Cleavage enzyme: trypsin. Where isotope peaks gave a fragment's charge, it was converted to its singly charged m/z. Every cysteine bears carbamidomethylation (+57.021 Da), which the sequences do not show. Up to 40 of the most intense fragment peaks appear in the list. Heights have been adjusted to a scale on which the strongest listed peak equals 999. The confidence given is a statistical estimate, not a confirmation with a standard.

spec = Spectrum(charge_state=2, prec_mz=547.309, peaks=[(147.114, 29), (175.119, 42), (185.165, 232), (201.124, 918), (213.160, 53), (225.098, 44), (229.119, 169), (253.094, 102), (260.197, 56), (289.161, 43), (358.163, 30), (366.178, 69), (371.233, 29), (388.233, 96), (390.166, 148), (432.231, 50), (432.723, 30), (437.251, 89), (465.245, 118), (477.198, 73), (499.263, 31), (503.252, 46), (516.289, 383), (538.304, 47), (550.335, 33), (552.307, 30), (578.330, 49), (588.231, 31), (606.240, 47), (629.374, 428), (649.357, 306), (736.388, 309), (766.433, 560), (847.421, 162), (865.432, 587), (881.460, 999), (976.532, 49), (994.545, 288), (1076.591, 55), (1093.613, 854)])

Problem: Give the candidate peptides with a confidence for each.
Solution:
- VIDHIQVNR (prob. 99%)

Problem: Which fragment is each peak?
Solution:
175.119	y1
185.165	a2
201.124	int(ID-CO)
213.160	b2
225.098	int(DH-CO)
229.119	int(ID)
253.094	int(DH)
289.161	y2
366.178	int(IDH)
388.233	y3
432.231	y7-H2O 2+
432.723	y7-NH3 2+
437.251	a4
465.245	b4
499.263	y4-NH3
516.289	y4
538.304	prec-H2O 2+
550.335	a5
578.330	b5
629.374	y5
766.433	y6
881.460	y7
976.532	y8-H2O
994.545	y8
1093.613	prec

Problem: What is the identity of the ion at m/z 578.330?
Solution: m/z 578.330: b5, the first 5 residues (VIDHI), charge 1+.